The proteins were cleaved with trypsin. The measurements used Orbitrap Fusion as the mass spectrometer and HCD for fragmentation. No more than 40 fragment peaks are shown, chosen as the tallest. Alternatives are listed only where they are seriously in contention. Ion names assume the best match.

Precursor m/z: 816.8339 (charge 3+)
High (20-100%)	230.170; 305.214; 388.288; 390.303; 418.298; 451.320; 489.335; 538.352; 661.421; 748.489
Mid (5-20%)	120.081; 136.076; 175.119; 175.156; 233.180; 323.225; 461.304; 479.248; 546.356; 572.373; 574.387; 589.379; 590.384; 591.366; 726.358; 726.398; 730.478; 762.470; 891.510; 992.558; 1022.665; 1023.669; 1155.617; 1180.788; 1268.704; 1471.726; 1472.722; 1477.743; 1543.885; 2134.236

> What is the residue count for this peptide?
14 residues.

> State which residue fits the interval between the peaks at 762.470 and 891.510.
The two peaks differ by 129.040; this matches glutamate (E), residue mass 129.043.

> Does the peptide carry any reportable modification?
Yes, report a TMTpro tag on the N-terminus, a TMTpro tag on K10 and a TMTpro tag on K14.

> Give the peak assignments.
451.320 (y1 +K(tmtpro)); 538.352 (y2 +S); 748.489 (y4 +PI); 1180.788 (y5 +K(tmtpro)); 418.298 (b1 +(tmtpro)-L); 489.335 (b2 +A); 590.384 (b3 +T); 661.421 (b4 +A); 762.470 (b5 +T); 891.510 (b6 +E); 992.558 (b7 +T); 1155.617 (b8 +Y); 1268.704 (b9 +I); 730.478 (y4-H2O); 572.373 (b3-H2O); 390.303 (a1); 136.076 (imm(Y)); 305.214 (intact tag)

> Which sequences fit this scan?
(tmtpro)-LATATETYIK(tmtpro)PISK(tmtpro)
Posterior probability: 99%

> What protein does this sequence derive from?
Unconventional myosin-Va (Myo5a, Q9QYF3), residues 380 to 393.

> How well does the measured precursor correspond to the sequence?
Error in ppm: -0.9 (calculated m/z 816.8346).